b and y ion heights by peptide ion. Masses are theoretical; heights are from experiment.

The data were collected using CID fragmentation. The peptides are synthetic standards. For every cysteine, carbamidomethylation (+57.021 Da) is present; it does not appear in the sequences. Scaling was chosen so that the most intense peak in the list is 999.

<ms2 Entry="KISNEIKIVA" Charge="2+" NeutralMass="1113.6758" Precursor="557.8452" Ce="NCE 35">
<mz_values>189.1234 242.1863 272.1969 302.2074 329.2183 343.1976 393.7396 407.2451 430.3024 443.2613 463.7871 513.3213 543.3865 572.3038 685.3879 786.4720 813.4828 873.5040 926.5670 986.5881</mz_values>
<intensity_values>60 90 30 40 30 30 30 30 110 90 340 999 110 40 240 20 200 150 140 60</intensity_values>
<annotation>"y2+" "b2+" "y5++" "y3+" "b3+" "b6++" "y7++" "b7++" "y4+" "b4+" "b8++" "b9++" "y5+" "b5+" "b6+" "y7+" "b7+" "y8+" "b8+" "y9+"</annotation>
</ms2>

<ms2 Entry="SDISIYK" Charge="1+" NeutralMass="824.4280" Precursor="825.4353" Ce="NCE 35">
<mz_values>310.1761 316.1503 403.1823 423.2602 510.2922 516.2664 623.3763 679.3297 738.4033</mz_values>
<intensity_values>180 30 60 80 120 60 999 60 20</intensity_values>
<annotation>"y2+" "b3+" "b4+" "y3+" "y4+" "b5+" "y5+" "b6+" "y6+"</annotation>
</ms2>

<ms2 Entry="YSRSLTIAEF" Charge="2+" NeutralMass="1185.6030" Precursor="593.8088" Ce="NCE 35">
<mz_values>295.1288 366.1660 407.2037 411.2294 446.7480 479.2500 494.2358 511.2693 580.2977 607.3198 708.3675 780.4138 821.4516 892.4887 936.5149 1021.5313</mz_values>
<intensity_values>120 170 40 40 150 120 70 999 80 150 170 20 639 629 10 340</intensity_values>
<annotation>"y2+" "y3+" "b3+" "b7++" "b8++" "y4+" "b4+" "b9++" "y5+" "b5+" "b6+" "y7+" "b7+" "b8+" "y8+" "b9+"</annotation>
</ms2>

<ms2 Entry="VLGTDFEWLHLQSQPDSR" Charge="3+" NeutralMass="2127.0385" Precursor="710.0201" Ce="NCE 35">
<mz_values>213.1598 262.1510 474.2307 486.2558 534.2651 590.8071 602.2892 633.3243 683.8467 689.3213 748.3680 762.3668 817.3799 821.9023 827.9149 879.4157 930.4639 933.9547 958.4503 1014.9923</mz_values>
<intensity_values>30 50 30 20 40 20 10 80 50 40 50 10 10 110 30 140 70 50 999 40</intensity_values>
<annotation>"b2+" "y2+" "y4+" "b5+" "y9++" "y10++" "y5+" "b6+" "y11++" "y6+" "y12++" "b7+" "y7+" "y13++" "b14++" "y14++" "y8+" "b16++" "y16++" "y17++"</annotation>
</ms2>

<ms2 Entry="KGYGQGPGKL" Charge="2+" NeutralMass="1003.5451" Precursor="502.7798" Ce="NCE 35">
<mz_values>186.1237 260.1969 317.2183 349.1870 406.2085 410.2216 414.2711 437.2325 438.7323 471.2926 534.2671 591.2885 599.3511 656.3726 688.3413 745.3628 819.4359 873.4577 876.4574</mz_values>
<intensity_values>145 87 43 130 101 14 174 565 87 376 275 348 43 232 188 956 203 275 999</intensity_values>
<annotation>"b2+" "y2+" "y3+" "b3+" "b4+" "y8++" "y4+" "b9++" "y9++" "y5+" "b5+" "b6+" "y6+" "y7+" "b7+" "b8+" "y8+" "b9+" "y9+"</annotation>
</ms2>

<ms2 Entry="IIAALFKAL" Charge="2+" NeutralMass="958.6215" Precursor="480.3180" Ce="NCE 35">
<mz_values>203.1390 227.1754 298.2125 331.2340 367.2340 369.2496 379.2522 414.7707 423.7760 591.3865 629.4021 662.4236 733.4607 757.4971 828.5342 846.5447</mz_values>
<intensity_values>110 340 120 60 20 230 20 60 10 210 80 170 999 170 190 20</intensity_values>
<annotation>"y2+" "b2+" "b3+" "y3+" "y7++" "b4+" "b7++" "b8++" "y8++" "y5+" "b6+" "y6+" "y7+" "b7+" "b8+" "y8+"</annotation>
</ms2>

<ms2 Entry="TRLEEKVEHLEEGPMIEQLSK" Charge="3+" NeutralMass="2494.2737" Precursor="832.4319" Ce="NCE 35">
<mz_values>250.6450 258.1561 347.2289 371.2401 379.2138 424.7310 428.7480 473.2573 475.2875 493.2693 500.2827 501.7681 561.7988 566.2894 604.3301 618.3408 629.3253 630.8107 682.8621 687.3527 717.4141 747.3834 755.8821 757.4203 775.8941 820.4034 824.4205 848.4546 856.4887 869.9376 889.9407 933.9851 945.5074 946.4827 985.5313 998.5064 1002.5289 1011.0040 1063.0277 1075.0333 1119.5697 1122.5902 1131.5714 1175.0914 1197.6204 1235.6743 1260.6140 1364.7168 1373.6981 1493.7594 1510.7570 1738.8680</mz_values>
<intensity_values>34 46 69 57 23 46 23 46 92 34 126 46 321 57 287 987 161 80 861 103 207 999 264 207 827 149 23 126 161 919 551 172 482 643 321 103 689 539 69 517 115 333 792 299 11 57 459 34 195 11 23 23</intensity_values>
<annotation>"b4++" "b2+" "y3+" "b3+" "b6++" "y7++" "b7++" "y8++" "y4+" "b8++" "b4+" "y9++" "b9++" "y10++" "y5+" "b10++" "b5+" "y11++" "b11++" "y12++" "y6+" "b12++" "y13++" "b6+" "b13++" "y14++" "b14++" "y7+" "b7+" "y15++" "b15++" "y16++" "y8+" "b16++" "b8+" "y17++" "y9+" "b17++" "y18++" "b18++" "y19++" "b9+" "y10+" "b20++" "y20++" "b10+" "y11+" "b11+" "y12+" "b12+" "y13+" "y15+"</annotation>
</ms2>

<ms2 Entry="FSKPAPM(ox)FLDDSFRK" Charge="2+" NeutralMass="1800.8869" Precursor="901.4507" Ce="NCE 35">
<mz_values>363.2027 531.2925 537.3143 636.3081 652.3413 671.8267 720.3530 767.3682 775.3807 784.4005 828.3979 880.4523 1027.5208 1035.5332 1150.5602 1265.5870 1271.6089 1342.6460 1439.6987</mz_values>
<intensity_values>55 111 389 194 444 28 527 111 111 555 416 278 83 55 444 361 444 55 999</intensity_values>
<annotation>"b3+" "b5+" "y4+" "y10++" "y5+" "y11++" "y12++" "y6+" "b7+" "y13++" "b14++" "y7+" "y8+" "b9+" "b10+" "b11+" "y10+" "y11+" "y12+"</annotation>
</ms2>

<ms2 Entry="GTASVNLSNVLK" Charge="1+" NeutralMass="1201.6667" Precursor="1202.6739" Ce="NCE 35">
<mz_values>359.2653 416.2140 473.3082 530.2569 560.3402 643.3409 673.4243 730.3730 787.4672 844.4159 886.5356 943.4843 973.5677 1044.6047 1056.5684 1145.6525</mz_values>
<intensity_values>30 40 290 50 799 240 400 120 929 160 340 999 480 360 480 20</intensity_values>
<annotation>"y3+" "b5+" "y4+" "b6+" "y5+" "b7+" "y6+" "b8+" "y7+" "b9+" "y8+" "b10+" "y9+" "y10+" "b11+" "y11+"</annotation>
</ms2>

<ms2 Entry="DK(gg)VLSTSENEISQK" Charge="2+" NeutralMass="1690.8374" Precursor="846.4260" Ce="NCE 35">
<mz_values>275.1714 358.1721 362.2034 423.2218 424.2114 457.2405 475.2875 487.7431 518.2513 544.7646 570.3246 604.3301 618.3093 657.3566 665.8279 667.8436 709.3439 718.3730 758.4043 773.3732 788.9125 934.4476 974.4789 1035.4952 1088.5219 1122.5273 1217.5645 1235.6113 1330.6486 1334.6798 1417.6805 1545.7391</mz_values>
<intensity_values>20 150 260 10 10 340 120 20 20 30 450 70 10 190 10 10 20 180 170 50 390 380 50 410 40 999 130 859 260 350 70 70</intensity_values>
<annotation>"y2+" "b2+" "y3+" "b7++" "y7++" "b3+" "y4+" "b8++" "y9++" "b9++" "b4+" "y5+" "y11++" "b5+" "b11++" "y12++" "b12++" "y6+" "b6+" "b13++" "y13++" "y8+" "b8+" "y9+" "b9+" "y10+" "b10+" "y11+" "b11+" "y12+" "b12+" "b13+"</annotation>
</ms2>

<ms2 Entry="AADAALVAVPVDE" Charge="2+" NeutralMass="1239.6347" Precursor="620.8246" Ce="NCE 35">
<mz_values>263.0874 400.1827 459.2086 513.2667 558.2770 612.3351 629.3141 683.3723 728.3825 782.4407 841.4666 912.5037 978.5618 1093.5887</mz_values>
<intensity_values>40 30 999 300 200 170 150 210 400 769 40 10 60 30</intensity_values>
<annotation>"y2+" "b5+" "y4+" "b6+" "y5+" "b7+" "y6+" "b8+" "y7+" "b9+" "y8+" "y9+" "b11+" "b12+"</annotation>
</ms2>

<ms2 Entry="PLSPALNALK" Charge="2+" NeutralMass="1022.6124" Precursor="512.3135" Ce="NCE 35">
<mz_values>211.1441 298.1761 363.7291 407.2451 445.2769 558.3610 579.3501 629.3981 726.4509 764.4301 813.4828 877.5142 926.5670</mz_values>
<intensity_values>270 240 40 80 20 20 20 20 549 10 999 20 70</intensity_values>
<annotation>"b2+" "b3+" "y7++" "y8++" "y4+" "y5+" "b6+" "y6+" "y7+" "b8+" "y8+" "b9+" "y9+"</annotation>
</ms2>

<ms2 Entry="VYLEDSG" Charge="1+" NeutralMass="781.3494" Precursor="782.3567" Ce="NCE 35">
<mz_values>263.1390 278.0983 376.2231 407.1409 505.2657 520.2249 620.2926 683.2883 707.3246</mz_values>
<intensity_values>140 110 210 240 589 749 999 90 729</intensity_values>
<annotation>"b2+" "y3+" "b3+" "y4+" "b4+" "y5+" "b5+" "y6+" "b6+"</annotation>
</ms2>

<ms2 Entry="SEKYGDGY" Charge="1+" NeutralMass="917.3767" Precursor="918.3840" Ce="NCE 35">
<mz_values>345.1768 508.2402 565.2617 574.2144 680.2886 702.3093 737.3101 831.3519</mz_values>
<intensity_values>70 430 140 270 999 599 190 20</intensity_values>
<annotation>"b3+" "b4+" "b5+" "y5+" "b6+" "y6+" "b7+" "y7+"</annotation>
</ms2>